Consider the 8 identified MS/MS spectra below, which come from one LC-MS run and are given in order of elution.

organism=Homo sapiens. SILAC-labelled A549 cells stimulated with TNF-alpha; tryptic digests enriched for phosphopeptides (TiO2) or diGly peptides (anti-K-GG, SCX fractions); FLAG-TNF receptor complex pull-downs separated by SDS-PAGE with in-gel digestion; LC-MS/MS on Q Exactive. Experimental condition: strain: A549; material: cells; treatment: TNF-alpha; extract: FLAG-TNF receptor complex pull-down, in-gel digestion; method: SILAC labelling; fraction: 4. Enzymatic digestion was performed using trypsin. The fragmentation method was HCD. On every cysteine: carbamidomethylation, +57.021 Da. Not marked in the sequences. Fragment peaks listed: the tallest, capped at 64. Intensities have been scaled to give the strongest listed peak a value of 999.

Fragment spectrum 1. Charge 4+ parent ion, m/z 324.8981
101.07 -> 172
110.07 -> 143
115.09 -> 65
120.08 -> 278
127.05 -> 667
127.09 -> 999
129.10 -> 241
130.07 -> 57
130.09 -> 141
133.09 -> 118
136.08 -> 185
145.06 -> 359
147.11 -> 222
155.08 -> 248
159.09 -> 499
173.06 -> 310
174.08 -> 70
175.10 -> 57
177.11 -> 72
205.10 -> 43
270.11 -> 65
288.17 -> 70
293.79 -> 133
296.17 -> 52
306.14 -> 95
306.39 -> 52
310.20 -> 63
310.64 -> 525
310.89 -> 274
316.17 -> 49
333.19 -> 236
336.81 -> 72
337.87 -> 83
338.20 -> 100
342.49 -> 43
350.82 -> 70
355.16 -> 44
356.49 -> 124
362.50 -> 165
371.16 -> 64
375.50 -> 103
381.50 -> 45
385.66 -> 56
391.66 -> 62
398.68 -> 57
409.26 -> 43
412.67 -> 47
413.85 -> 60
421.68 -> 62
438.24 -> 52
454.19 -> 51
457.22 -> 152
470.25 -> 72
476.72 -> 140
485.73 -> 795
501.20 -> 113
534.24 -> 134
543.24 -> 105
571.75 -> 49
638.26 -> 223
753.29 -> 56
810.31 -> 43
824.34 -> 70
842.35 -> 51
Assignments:
110.07	H immonium
127.09	a2
129.10	y1-H2O
130.09	y1-NH3
145.06	internal-GD-CO
147.11	y1
155.08	b2
159.09	W immonium
173.06	internal-GD
270.11	internal-PGD
310.64	y11++++
310.89	y11++++ 13C
316.17	y2-NH3
333.19	y2
362.50	y9+++
381.50	y10+++
413.85	y11+++
457.22	y7++
470.25	y3
476.72	y8-H2O++
485.73	y8++
534.24	y9-H2O++
543.24	y9++
571.75	y10++
Possible identities:
- GPGDGGN(deam)RDHWK (99%)
Elemental formula: C54H77N19O19 | Backbone bonds with an ion: 8 of 11 | Protein: Eukaryotic translation initiation factor 4B (EIF4B, P23588) | Position in protein: 546-557 | Protein's organism: Homo sapiens | Neutral mass: 1295.563 Da

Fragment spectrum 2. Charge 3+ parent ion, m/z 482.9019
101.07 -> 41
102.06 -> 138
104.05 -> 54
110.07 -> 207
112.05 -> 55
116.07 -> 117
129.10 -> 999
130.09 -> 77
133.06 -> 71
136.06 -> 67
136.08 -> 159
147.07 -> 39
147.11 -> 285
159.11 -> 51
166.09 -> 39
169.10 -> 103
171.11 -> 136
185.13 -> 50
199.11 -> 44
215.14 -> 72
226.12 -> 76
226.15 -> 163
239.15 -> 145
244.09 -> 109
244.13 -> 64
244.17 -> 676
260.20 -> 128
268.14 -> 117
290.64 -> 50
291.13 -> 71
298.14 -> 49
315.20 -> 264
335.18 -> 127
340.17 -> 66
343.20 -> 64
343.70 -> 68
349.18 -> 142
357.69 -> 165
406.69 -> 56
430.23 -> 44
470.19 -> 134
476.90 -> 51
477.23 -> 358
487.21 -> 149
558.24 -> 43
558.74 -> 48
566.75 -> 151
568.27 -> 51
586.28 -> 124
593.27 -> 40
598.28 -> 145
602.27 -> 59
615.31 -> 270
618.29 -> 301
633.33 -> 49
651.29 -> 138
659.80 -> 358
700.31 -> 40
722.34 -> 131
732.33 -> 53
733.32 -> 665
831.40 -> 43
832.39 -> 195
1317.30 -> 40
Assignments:
102.06	E immonium
104.05	M immonium
129.10	y1-H2O
130.09	y1-NH3
147.11	y1
169.10	internal-AP
226.12	b2-H2O
226.15	y2-H2O
244.09	internal-EN
244.13	b2
244.17	y2
315.20	y3
343.20	internal-KVD
349.18	b6-NH3++
357.69	b6++
406.69	b7-NH3++
430.23	y4
470.19	b4-NH3
476.90	prec-H2O+++
477.23	prec-NH3+++
487.21	b4
558.24	b10-NH3++
558.74	b10-NH3++ 13C
566.75	b10++
598.28	b5-NH3
602.27	b11++
615.31	b5
618.29	y6
651.29	y12-NH3++
659.80	y12++
733.32	y7
832.39	y8
Possible identities:
- KDENKVDGMN(deam)APK (99%)
Elemental formula: C59H99N17O23S | Backbone bonds with an ion: 10 of 12 | Protein: Eukaryotic translation initiation factor 4B (EIF4B, P23588) | Position in protein: 525-537 | Protein's organism: Homo sapiens | Neutral mass: 1445.684 Da

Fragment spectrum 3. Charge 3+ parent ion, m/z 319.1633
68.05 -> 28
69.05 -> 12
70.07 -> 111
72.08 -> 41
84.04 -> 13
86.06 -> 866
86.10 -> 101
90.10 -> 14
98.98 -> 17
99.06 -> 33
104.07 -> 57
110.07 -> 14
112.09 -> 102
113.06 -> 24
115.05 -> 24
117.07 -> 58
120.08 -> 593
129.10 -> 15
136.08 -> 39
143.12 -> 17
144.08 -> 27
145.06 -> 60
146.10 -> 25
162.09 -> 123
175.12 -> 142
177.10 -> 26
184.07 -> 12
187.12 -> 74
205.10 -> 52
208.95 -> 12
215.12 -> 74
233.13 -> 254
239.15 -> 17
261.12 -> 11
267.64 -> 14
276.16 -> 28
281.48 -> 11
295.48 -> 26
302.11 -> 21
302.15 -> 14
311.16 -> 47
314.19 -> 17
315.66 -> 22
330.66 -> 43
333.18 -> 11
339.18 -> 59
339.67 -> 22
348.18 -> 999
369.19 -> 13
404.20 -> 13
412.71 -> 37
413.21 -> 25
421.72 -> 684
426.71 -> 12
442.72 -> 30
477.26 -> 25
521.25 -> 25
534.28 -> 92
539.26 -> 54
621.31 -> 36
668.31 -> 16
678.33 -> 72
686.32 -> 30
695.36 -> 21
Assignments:
86.06	a1
112.09	R-NH3 immonium
117.07	internal-GS-CO
120.08	F immonium
136.08	Y immonium
145.06	internal-GS
175.12	y1
177.10	internal-FG-CO
205.10	internal-FG
233.13	a2
261.12	b2
267.64	y4-NH3++
276.16	y4++
281.48	y7+++
311.16	y5-NH3++
314.19	y2-NH3
339.18	y6-H2O++
339.67	y6-NH3++
348.18	y6++
412.71	y7-H2O++
413.21	y7-NH3++
421.72	y7++
477.26	y3-NH3
534.28	y4-NH3
621.31	y5-NH3
678.33	y6-NH3
695.36	y6
Possible identities:
- (ac)-AFGSGYRR (95%)
Elemental formula: C42H62N14O12 | Backbone bonds with an ion: 4 of 7 | Protein: Eukaryotic translation initiation factor 4B (EIF4B, P23588) | Position in protein: 280-287 | Protein's organism: Homo sapiens | Neutral mass: 954.468 Da

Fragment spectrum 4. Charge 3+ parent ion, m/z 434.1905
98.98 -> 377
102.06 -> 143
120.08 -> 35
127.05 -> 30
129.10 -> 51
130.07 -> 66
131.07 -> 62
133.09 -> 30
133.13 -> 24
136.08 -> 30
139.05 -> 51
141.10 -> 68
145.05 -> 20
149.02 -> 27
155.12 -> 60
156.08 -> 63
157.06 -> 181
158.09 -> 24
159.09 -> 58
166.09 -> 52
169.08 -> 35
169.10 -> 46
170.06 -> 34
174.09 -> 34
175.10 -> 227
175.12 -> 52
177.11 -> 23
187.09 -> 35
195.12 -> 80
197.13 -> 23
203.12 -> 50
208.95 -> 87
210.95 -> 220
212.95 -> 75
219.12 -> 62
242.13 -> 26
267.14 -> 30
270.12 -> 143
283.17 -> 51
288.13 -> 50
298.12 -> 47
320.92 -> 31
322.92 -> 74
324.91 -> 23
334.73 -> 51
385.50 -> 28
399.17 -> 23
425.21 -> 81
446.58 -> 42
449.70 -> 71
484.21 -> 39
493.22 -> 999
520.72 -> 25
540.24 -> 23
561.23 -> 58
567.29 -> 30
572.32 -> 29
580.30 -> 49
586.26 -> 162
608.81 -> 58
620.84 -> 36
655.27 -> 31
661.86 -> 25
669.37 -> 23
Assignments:
102.06	a1
136.08	Y immonium
158.09	y1-NH3
159.09	W immonium
175.12	y1
288.13	a2
298.12	b2-H2O
425.21	y3
449.70	y7++
484.21	y8-H2O++
493.22	y8++
540.24	y4
586.26	y9++
655.27	y5
Possible identities:
- (ac)-SWSSRDDYSR (99%)
Elemental formula: C54H77N17O21 | Backbone bonds with an ion: 7 of 9 | Protein: Eukaryotic translation initiation factor 4B (EIF4B, P23588) | Position in protein: 309-318 | Protein's organism: Homo sapiens | Neutral mass: 1299.550 Da

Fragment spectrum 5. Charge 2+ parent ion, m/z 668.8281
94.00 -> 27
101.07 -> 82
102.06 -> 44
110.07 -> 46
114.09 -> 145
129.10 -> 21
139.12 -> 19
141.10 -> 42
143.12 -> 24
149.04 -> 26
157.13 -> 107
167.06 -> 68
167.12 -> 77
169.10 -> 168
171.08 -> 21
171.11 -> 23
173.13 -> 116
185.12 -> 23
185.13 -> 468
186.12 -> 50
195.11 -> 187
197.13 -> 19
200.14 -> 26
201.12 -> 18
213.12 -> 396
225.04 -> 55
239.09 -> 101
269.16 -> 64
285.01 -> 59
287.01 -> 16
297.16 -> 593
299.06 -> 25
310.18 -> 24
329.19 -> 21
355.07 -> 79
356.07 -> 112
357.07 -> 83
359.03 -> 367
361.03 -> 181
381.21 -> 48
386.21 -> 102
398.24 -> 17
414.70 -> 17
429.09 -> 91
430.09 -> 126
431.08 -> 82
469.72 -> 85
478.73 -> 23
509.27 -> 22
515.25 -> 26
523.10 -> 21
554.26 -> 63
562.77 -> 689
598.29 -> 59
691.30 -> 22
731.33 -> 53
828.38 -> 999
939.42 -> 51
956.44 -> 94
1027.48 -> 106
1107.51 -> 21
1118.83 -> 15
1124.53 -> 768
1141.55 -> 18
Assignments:
101.07	Q immonium
102.06	E immonium
114.09	a1
141.10	internal-AP-CO
169.10	internal-AP
185.13	a2
195.11	b2-H2O
213.12	b2
297.16	internal-PAQ
310.18	b3
329.19	y3
381.21	b4
386.21	y4
414.70	y8++
469.72	y9-H2O++
478.73	y9++
509.27	b5
515.25	y5
554.26	y11-NH3++
562.77	y11++
598.29	y12++
731.33	y7
828.38	y8
939.42	y9-NH3
956.44	y9
1027.48	y10
1107.51	y11-NH3
1124.53	y11
Possible identities:
- (ac)-VAPAQPSEEGPGR (99%)
Elemental formula: C56H89N17O21 | Backbone bonds with an ion: 9 of 12 | Protein: Eukaryotic translation initiation factor 4B (EIF4B, P23588) | Position in protein: 512-524 | Protein's organism: Homo sapiens | Neutral mass: 1335.642 Da

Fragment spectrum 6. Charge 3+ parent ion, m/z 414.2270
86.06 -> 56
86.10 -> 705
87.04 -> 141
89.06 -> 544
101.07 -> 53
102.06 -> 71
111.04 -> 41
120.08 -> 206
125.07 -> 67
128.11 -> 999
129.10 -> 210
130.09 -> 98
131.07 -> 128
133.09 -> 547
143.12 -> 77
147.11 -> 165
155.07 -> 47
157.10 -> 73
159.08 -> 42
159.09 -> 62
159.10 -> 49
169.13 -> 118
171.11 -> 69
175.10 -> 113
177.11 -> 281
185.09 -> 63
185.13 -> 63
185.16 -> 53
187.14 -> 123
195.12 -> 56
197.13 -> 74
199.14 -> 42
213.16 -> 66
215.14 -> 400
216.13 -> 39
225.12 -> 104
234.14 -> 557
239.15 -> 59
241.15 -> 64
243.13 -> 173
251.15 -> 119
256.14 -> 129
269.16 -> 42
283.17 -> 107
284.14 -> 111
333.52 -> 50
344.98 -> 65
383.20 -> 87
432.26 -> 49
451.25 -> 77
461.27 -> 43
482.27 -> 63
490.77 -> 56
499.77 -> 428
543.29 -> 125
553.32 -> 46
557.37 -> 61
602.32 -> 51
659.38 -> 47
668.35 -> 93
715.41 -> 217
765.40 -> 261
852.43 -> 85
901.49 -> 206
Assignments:
86.10	L/I immonium
128.11	a1
129.10	y1-H2O
130.09	y1-NH3
147.11	y1
157.10	internal-SP-CO
159.09	W immonium
185.09	internal-SP
215.14	a2
216.13	y2-H2O
225.12	b2-H2O
234.14	y2
243.13	b2
256.14	internal-PW-CO
284.14	internal-PW
333.52	y8+++
451.25	y7++
482.27	internal-IRPD
490.77	y8-H2O++
499.77	y8++
543.29	y9++
553.32	internal-PWIR
602.32	y5
715.41	y6
765.40	internal-PWIRPD
901.49	y7
Possible identities:
- (ac)-LSPWIRPDSK (99%)
Elemental formula: C57H89N15O16 | Backbone bonds with an ion: 7 of 9 | Protein: Protein arginine N-methyltransferase 5 (PRMT5, O14744) | Position in protein: 86-95 | Protein's organism: Homo sapiens | Neutral mass: 1239.659 Da

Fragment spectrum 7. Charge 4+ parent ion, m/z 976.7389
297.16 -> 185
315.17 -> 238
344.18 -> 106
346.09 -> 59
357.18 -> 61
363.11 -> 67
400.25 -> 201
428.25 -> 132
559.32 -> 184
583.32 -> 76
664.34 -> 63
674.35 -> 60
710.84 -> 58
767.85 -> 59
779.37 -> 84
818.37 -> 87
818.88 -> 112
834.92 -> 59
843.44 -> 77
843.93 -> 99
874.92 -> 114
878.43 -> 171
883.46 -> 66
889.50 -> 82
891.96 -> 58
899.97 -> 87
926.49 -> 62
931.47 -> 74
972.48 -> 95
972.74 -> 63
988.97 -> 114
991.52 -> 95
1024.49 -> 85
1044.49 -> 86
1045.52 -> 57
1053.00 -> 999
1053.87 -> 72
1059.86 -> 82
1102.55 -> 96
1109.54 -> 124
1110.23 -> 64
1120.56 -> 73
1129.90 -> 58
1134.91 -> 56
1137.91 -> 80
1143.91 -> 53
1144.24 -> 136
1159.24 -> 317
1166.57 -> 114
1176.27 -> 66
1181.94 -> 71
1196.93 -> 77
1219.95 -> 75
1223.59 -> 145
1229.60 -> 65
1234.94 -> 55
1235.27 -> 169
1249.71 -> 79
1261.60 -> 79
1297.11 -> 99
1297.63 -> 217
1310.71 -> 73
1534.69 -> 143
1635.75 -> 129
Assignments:
297.16	b3-H2O
315.17	b3
357.18	internal-QID
400.25	a4
428.25	b4
559.32	y5
674.35	y6
767.85	y14++
818.37	y15++
818.88	y15++ 13C
834.92	b15-NH3++
843.44	b15++
843.93	b15++ 13C
874.92	y16++
899.97	b16++
931.47	y17++
988.97	y18++
1024.49	y19++
1044.49	y20-NH3++
1045.52	y9
1053.00	y20++
1109.54	y21++
1159.24	y32+++
1166.57	y22++
1196.93	y33+++
1223.59	y23++
1234.94	y34+++
1235.27	y34+++ 13C
1261.60	y11
1297.11	y24++
1297.63	y24++ 13C
1310.71	b12
1534.69	y14
1635.75	y15
Possible identities:
- VTNIGNQQIDKVFNNIGADLLTGSESENKEDGLQNK isolated at M+1 (90%)
Elemental formula: C164H268N48O62 | Backbone bonds with an ion: 18 of 35 | Protein: SCY1-like protein 2 (SCYL2, Q6P3W7) | Position in protein: 637-672 | Protein's organism: Homo sapiens | Neutral mass: 3902.926 Da (M+1 peak)

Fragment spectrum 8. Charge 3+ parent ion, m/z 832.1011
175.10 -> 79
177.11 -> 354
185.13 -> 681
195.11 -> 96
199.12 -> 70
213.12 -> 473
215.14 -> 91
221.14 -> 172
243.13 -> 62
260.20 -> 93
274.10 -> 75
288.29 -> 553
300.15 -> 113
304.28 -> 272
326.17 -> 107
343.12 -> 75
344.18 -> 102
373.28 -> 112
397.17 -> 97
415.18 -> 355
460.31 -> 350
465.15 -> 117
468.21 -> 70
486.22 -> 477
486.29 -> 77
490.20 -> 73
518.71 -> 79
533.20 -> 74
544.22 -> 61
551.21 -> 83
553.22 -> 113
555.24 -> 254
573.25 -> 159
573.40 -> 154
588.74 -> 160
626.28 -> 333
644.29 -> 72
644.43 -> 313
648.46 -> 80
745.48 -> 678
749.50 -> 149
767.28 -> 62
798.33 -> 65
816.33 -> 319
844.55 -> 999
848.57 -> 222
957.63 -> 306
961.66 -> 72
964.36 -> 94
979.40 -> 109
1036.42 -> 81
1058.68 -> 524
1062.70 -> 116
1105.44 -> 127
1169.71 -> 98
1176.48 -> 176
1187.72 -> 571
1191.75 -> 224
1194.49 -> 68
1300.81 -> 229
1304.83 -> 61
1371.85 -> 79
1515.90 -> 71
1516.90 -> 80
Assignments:
185.13	a2
195.11	b2-H2O
213.12	b2
215.14	internal-TL
243.13	internal-IE
260.20	y2
274.10	internal-SDA
300.15	b3
326.17	internal-IET-H2O
344.18	internal-IET
373.28	y3
397.17	b4-H2O
415.18	b4
460.31	y4
468.21	b5-H2O
486.22	b5
555.24	b6-H2O
573.25	b6
573.40	y5
626.28	b7-H2O
644.29	b7
644.43	y6
745.48	y7
798.33	b9-H2O
816.33	b9
844.55	y8
957.63	y9
979.40	b10
1036.42	b11
1058.68	y10
1105.44	b12-H2O
1169.71	y11-H2O
1176.48	b13-H2O
1187.72	y11
1194.49	b13
1300.81	y12
1371.85	y13
1515.90	y15
1516.90	y15 13C
Possible identities:
- (ac)-AVSDASAGDYGSAIETLVTAISLIK (99%)
Elemental formula: C109H180N26O40 | Backbone bonds with an ion: 21 of 24 | Protein: Cleavage and polyadenylation specificity factor subunit 6 (CPSF6, Q16630) | Position in protein: 432-456 | Protein's organism: Homo sapiens | Neutral mass: 2493.281 Da